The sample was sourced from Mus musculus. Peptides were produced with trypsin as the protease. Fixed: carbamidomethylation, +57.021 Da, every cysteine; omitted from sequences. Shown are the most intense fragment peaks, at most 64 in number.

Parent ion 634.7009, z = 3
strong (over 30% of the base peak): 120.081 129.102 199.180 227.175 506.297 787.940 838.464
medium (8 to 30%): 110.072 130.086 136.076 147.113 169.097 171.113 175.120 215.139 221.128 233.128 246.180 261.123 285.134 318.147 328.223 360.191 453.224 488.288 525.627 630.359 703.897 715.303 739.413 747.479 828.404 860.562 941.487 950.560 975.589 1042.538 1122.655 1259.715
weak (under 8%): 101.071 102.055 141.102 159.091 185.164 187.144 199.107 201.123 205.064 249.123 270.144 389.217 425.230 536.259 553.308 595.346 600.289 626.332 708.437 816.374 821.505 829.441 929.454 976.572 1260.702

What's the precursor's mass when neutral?
Taking the proton mass 1.00728 off the m/z and then multiplying by 3 gives 1901.081 Da.

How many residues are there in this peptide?
The peptide is 16 residues long.

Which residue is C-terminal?
Lysine (K)

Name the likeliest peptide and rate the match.
LLTPAFHFDILKPYVK
Confidence in the match: 0.99
Could also be: none

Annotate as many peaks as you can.
| m/z | ion |
|---|---|
| 110.072 | immonium H |
| 120.081 | immonium F |
| 129.102 | y1-H2O |
| 130.086 | y1-NH3 |
| 136.076 | immonium Y |
| 141.102 | int. PA-CO |
| 147.113 | y1 |
| 169.097 | int. PA |
| 171.113 | int. TP-CO |
| 187.144 | int. LT-CO |
| 199.107 | int. TP |
| 199.180 | a2 |
| 215.139 | int. LT |
| 227.175 | b2 |
| 233.128 | int. PY-CO |
| 246.180 | y2 |
| 261.123 | int. PY |
| 270.144 | int. TPA |
| 285.134 | int. FH |
| 328.223 | b3 |
| 360.191 | int. PYV |
| 389.217 | int. KPY |
| 453.224 | int. PAFH |
| 488.288 | y4-H2O |
| 506.297 | y4 |
| 525.627 | y13³⁺ |
| 600.289 | int. PAFHF |
| 630.359 | y10²⁺ |
| 703.897 | y11²⁺ |
| 739.413 | y12²⁺ |
| 747.479 | y6 |
| 787.940 | y13²⁺ |
| 838.464 | y14²⁺ |
| 860.562 | y7 |
| 975.589 | y8 |
| 1042.538 | b9 |
| 1122.655 | y9 |
| 1259.715 | y10 |